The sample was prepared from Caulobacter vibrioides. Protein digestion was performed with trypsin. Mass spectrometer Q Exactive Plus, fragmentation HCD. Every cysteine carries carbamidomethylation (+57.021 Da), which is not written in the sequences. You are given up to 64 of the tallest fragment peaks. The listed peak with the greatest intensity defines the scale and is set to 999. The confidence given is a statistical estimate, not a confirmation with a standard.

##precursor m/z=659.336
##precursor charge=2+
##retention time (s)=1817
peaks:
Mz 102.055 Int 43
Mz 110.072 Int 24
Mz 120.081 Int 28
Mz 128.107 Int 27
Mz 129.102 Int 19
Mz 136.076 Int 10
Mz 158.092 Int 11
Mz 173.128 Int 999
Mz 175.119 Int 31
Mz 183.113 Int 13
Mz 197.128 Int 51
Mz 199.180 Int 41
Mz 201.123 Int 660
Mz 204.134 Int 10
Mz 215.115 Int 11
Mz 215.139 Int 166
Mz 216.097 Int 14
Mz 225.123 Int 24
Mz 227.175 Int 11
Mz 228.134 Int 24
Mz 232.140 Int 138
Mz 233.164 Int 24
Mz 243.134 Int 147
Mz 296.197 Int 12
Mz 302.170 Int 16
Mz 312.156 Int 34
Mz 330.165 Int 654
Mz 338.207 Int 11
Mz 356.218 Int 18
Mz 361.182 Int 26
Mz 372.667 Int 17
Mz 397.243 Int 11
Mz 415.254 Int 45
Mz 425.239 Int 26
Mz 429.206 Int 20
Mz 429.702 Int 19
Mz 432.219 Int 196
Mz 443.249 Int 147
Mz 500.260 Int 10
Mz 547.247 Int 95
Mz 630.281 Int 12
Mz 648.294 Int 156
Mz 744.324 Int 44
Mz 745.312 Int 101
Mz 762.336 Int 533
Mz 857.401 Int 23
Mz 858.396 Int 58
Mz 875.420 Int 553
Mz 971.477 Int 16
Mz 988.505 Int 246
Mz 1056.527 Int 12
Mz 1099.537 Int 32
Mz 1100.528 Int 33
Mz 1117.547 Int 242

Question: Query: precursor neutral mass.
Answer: 1316.657 Da, where the mass equals 2 times (m/z − 1.00728).

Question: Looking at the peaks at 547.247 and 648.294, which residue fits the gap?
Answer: Gap of 101.047 observed, consistent with residue mass 101.048 for threonine (T).

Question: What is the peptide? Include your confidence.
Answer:
#1 SIEIINTDAEGR	99%

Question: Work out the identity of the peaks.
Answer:
a2 173.128
b2 201.123
b3 330.165
y8 875.420
y7 762.336
y9 988.505
y10 1117.547
y4 432.219
internal-IE-CO 215.139
y6 648.294
b4 443.249
internal-IE 243.134
y2 232.140
y7-NH3 745.312
y5 547.247
y8-NH3 858.396
a4 415.254
y7-H2O 744.324
Imm-E 102.055
internal-II-CO 199.180
b3-H2O 312.156
y10-NH3 1100.528
y10-H2O 1099.537
y1 175.119
y3 361.182
b4-H2O 425.239
internal-IE-H2O 225.123
internal-IN 228.134
y8-H2O++ 429.206
y8-NH3++ 429.702
internal-IEI 356.218
y7-H2O++ 372.667
a3 302.170
y9-NH3 971.477
internal-NT 216.097
b2-H2O 183.113
y6-H2O 630.281
internal-IEI-H2O 338.207
internal-II 227.175
y1-NH3 158.092
y2-NH3 215.115

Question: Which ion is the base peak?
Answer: m/z 173.128 is identified as a2, representing the first 2 residues (SI), charge 1+, minus CO.

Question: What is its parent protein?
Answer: Probable cytosol aminopeptidase (pepA, A0A0H3C759), residues 369 to 380.

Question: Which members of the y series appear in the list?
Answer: y1, y2, y3, y4, y5, y6, y7, y8, y9 and y10.